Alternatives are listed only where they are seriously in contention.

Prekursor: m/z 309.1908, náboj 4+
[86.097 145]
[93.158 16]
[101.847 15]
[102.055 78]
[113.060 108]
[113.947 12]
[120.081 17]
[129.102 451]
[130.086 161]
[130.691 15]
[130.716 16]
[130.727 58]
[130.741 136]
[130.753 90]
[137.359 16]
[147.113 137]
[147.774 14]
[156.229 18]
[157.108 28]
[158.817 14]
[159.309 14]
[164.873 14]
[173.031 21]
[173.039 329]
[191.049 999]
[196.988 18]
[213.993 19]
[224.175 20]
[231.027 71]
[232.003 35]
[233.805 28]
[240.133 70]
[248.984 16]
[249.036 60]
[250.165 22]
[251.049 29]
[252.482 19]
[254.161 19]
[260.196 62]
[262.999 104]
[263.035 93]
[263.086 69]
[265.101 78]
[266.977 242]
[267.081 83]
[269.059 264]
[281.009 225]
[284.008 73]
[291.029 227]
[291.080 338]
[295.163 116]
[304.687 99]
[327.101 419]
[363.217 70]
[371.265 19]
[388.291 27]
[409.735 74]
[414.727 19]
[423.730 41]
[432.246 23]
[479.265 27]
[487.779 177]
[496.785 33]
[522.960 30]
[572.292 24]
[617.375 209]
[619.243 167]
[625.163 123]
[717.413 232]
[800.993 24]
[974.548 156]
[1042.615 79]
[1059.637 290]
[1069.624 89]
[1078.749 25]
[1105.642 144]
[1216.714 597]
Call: RRFEKEKLK
Est. probability: 0.99
Formula: C55H96N18O14 | Mass error: -1.0 ppm | Explained intensity: 32% | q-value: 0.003 | Protein: Integrin beta-2 (ITGB2, P05107) | Observed mass: 1232.734 Da
Assignments: 129.102 is y1-H2O; 1059.637 is y8-H2O; 717.413 is b5; 617.375 is precursor^2; 487.779 is b7^2; 130.086 is y1-NH3; 974.548 is b7; 86.097 is imm(L/I); 147.113 is y1; 295.163 is b4^2; 304.687 is precursor-H2O^4; 1069.624 is b8-H2O; 102.055 is imm(E); 363.217 is b8^3; 260.196 is y2; 423.730 is b6^2; 157.108 is b2^2; 479.265 is b7-NH3^2; 388.291 is y3; 572.292 is b4-NH3; 250.165 is y4-H2O^2; 371.265 is y3-NH3; 414.727 is b6-H2O^2; 120.081 is imm(F)

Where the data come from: The sample was sourced from Homo sapiens. Recorded for this sample: material: leukemic blasts; clinical group: acute myeloid leukemia; extract: MHC class I peptides. Was there a digestion step? No, the peptides were measured without protease treatment. Instrument of acquisition: Q Exactive HF.